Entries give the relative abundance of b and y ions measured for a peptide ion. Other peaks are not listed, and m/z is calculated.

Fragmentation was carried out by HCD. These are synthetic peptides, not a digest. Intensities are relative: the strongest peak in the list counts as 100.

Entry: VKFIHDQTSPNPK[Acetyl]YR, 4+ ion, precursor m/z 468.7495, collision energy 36
  [175.119, 16] = y1
  [228.171, 6] = b2
  [303.174, 55] = y4++
  [338.182, 39] = y2
  [370.708, 2] = b6++
  [375.239, 3] = b3
  [385.205, 1] = b10+++
  [434.737, 3] = b7++
  [485.261, 4] = b8++
  [508.288, 40] = y3
  [528.777, 5] = b9++
  [605.341, 100] = y4
  [625.382, 3] = b5
  [719.383, 3] = y5
  [740.409, 4] = b6
  [969.515, 2] = b8
  [1056.547, 4] = b9
  [1267.643, 1] = b11

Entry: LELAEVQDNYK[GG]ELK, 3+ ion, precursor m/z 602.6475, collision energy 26
  [147.113, 11] = y1
  [243.134, 100] = b2
  [260.197, 13] = y2
  [356.218, 12] = b3
  [389.239, 11] = y3
  [397.724, 2] = y5++
  [427.255, 4] = b4
  [454.745, 2] = y6++
  [512.259, 2] = y7++
  [556.298, 10] = b5
  [576.288, 9] = y8++
  [625.822, 21] = y9++
  [631.377, 15] = y4
  [655.366, 5] = b6
  [690.344, 20] = y10++
  [709.352, 1] = b11++
  [725.862, 47] = y11++
  [782.404, 98] = y12++
  [794.441, 12] = y5
  [846.926, 23] = y13++
  [898.452, 1] = b8
  [908.484, 14] = y6
  [1023.511, 36] = y7
  [1151.569, 30] = y8
  [1175.558, 3] = b10
  [1250.638, 12] = y9
  [1379.680, 4] = y10
  [1417.696, 1] = b11

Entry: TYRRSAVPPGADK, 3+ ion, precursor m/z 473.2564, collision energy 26
  [147.113, 25] = y1
  [244.129, 3] = y5++
  [262.140, 12] = y2
  [289.164, 3] = b4++
  [292.656, 8] = y6++
  [332.680, 3] = b5++
  [333.177, 2] = y3
  [368.198, 2] = b6++
  [417.733, 9] = b7++
  [466.259, 4] = b8++
  [487.251, 4] = y5
  [543.296, 15] = b10++
  [578.815, 35] = b11++
  [584.304, 11] = y6
  [636.328, 100] = b12++

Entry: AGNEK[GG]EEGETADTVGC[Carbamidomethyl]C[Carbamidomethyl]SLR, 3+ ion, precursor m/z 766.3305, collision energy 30
  [129.066, 2] = b2
  [175.119, 5] = y1
  [372.151, 4] = b4
  [426.197, 6] = y7++
  [535.266, 10] = y4
  [580.247, 6] = b10++
  [614.289, 8] = b5
  [673.279, 6] = b12++
  [695.296, 19] = y5
  [723.803, 7] = b13++
  [743.332, 7] = b6
  [752.318, 100] = y6
  [851.386, 23] = y7
  [872.374, 7] = b7
  [929.396, 5] = b8
  [952.434, 18] = y8
  [1058.438, 11] = b9
  [1067.461, 29] = y9
  [1138.498, 8] = y10
  [1159.486, 7] = b10
  [1230.523, 4] = b11

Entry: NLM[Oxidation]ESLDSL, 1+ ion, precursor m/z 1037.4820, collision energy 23
  [228.134, 7] = b2
  [375.170, 25] = b3
  [504.212, 54] = b4
  [591.244, 52] = b5
  [663.320, 19] = y6
  [704.328, 54] = b6
  [810.355, 32] = y7
  [819.355, 100] = b7
  [906.387, 77] = b8
  [923.439, 7] = y8

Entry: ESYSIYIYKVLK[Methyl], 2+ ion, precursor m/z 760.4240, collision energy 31
  [161.128, 6] = y1
  [217.082, 10] = b2
  [274.213, 7] = y2
  [373.281, 7] = y3
  [380.145, 5] = b3
  [467.177, 9] = b4
  [470.797, 8] = y7++
  [501.376, 8] = y4
  [527.339, 6] = y8++
  [570.855, 12] = y9++
  [580.261, 2] = b5
  [652.387, 18] = y10++
  [664.439, 28] = y5
  [695.903, 8] = y11++
  [743.325, 1] = b6
  [777.523, 32] = y6
  [940.587, 100] = y7
  [1053.671, 26] = y8
  [1140.703, 36] = y9
  [1246.635, 1] = b10
  [1303.766, 8] = y10
  [1359.719, 1] = b11
  [1390.798, 1] = y11

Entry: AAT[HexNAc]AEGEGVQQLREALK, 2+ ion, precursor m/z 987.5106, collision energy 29
  [143.081, 9] = b2
  [147.113, 62] = y1
  [260.197, 70] = y2
  [331.234, 46] = y3
  [460.277, 29] = y4
  [571.338, 15] = y10++
  [616.378, 69] = y5
  [664.370, 81] = y12++
  [728.891, 42] = y13++
  [764.410, 54] = y14++
  [857.520, 57] = y7
  [985.579, 92] = y8
  [1084.647, 20] = y9
  [1141.669, 100] = y10
  [1270.711, 25] = y11
  [1327.733, 98] = y12
  [1456.775, 34] = y13
  [1527.812, 14] = y14

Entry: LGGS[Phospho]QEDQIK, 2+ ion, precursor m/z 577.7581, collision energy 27
  [147.113, 80] = y1
  [171.113, 61] = b2
  [228.134, 29] = b3
  [260.197, 22] = y2
  [388.255, 29] = y3
  [503.282, 28] = y4
  [521.216, 24] = y9++
  [632.325, 61] = y5
  [760.384, 38] = y6
  [927.382, 22] = y7
  [984.403, 17] = y8
  [1041.425, 100] = y9

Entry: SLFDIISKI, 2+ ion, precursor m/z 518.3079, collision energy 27
  [132.102, 7] = y1
  [201.123, 63] = b2
  [260.197, 12] = y2
  [347.229, 25] = y3
  [348.192, 7] = b3
  [418.250, 12] = y7++
  [460.313, 24] = y4
  [463.219, 15] = b4
  [474.792, 2] = y8++
  [573.397, 21] = y5
  [576.303, 15] = b5
  [688.424, 35] = y6
  [776.419, 2] = b7
  [835.492, 100] = y7
  [904.514, 1] = b8

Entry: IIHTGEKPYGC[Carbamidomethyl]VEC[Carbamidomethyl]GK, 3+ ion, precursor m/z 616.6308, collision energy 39
  [147.113, 48] = y1
  [204.134, 54] = y2
  [227.175, 5] = b2
  [364.165, 100] = y3
  [364.234, 46] = b3
  [390.224, 5] = b7++
  [465.282, 7] = b4
  [493.208, 54] = y4
  [592.276, 30] = y5
  [599.273, 16] = y10++
  [651.346, 6] = b6
  [692.305, 7] = y12++
  [742.829, 14] = y13++
  [752.307, 19] = y6
  [809.328, 81] = y7
  [972.391, 42] = y8
  [1069.444, 96] = y9
  [1197.539, 7] = y10
  [1383.603, 6] = y12

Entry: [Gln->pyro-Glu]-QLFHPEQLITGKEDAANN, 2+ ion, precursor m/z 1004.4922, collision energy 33
  [247.104, 6] = y2
  [318.141, 3] = y3
  [509.251, 100] = b4
  [595.814, 3] = b10++
  [606.303, 5] = b5
  [735.346, 21] = b6
  [752.893, 13] = b13++
  [761.342, 5] = y7
  [810.407, 25] = b14++
  [818.364, 14] = y8
  [818.900, 5] = y15++
  [845.925, 6] = b15++
  [863.405, 46] = b7
  [881.444, 8] = b16++
  [919.412, 19] = y9
  [938.465, 4] = b17++
  [976.489, 69] = b8
  [1032.496, 8] = y10
  [1089.573, 68] = b9
  [1145.580, 5] = y11
  [1190.620, 15] = b10
  [1247.642, 14] = b11
  [1499.734, 18] = y14